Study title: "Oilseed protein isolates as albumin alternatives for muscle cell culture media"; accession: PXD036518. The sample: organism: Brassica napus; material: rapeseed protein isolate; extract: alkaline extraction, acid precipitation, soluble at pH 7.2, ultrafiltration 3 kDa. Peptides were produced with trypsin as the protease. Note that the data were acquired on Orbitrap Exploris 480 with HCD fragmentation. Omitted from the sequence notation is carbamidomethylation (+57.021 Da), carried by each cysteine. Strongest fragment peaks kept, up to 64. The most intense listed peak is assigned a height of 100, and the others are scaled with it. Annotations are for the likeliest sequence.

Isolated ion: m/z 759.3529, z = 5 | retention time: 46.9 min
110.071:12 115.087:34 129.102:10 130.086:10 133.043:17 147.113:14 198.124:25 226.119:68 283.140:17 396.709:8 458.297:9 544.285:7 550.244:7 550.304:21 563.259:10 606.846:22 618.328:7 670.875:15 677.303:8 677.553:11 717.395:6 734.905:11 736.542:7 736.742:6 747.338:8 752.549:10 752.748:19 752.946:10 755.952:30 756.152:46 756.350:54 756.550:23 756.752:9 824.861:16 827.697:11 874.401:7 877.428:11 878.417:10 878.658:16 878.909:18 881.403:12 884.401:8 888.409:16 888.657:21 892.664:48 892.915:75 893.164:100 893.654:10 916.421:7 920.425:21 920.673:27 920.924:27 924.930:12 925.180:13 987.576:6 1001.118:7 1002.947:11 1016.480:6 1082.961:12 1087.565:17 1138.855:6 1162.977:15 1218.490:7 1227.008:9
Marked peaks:
147.11	y1 +K
458.30	y4 +PTL
618.33	y5 +C
717.40	y6 +V
877.43	y7 +C
1087.57	y9 +PL
544.29	y9++
824.86	y13++
550.24	y13+++
881.40	y14++ +L
1002.95	y16++ +NE
1082.96	y17++ +C
1162.98	y18++ +C
1227.01	y19++ +Q
1001.12	y24+++
226.12	b2 +PQ
283.14	b3 +G
396.71	b7++
550.30	b10++ +PPL
606.85	b11++ +L
670.88	b12++ +Q
734.91	b13++ +Q
1016.48	b17++
129.10	y1-H2O
130.09	y1-NH3
1218.49	y19-NH3++
198.12	a2
755.95	parent-NH3^5
110.07	imm. H
133.04	imm. C(cam)
756.15	parent-NH3^5 13C
756.35	parent-NH3^5 13C2
756.55	parent-NH3^5 13C3
Peptide: PQGPQQRPPLLQQCCNELHQEEPLCVCPTLK plus a potassium ion in place of a proton (+37.956 Da), site not determined
Match confidence: strong
Other contenders: none
Neutral mass: 3791.728 Da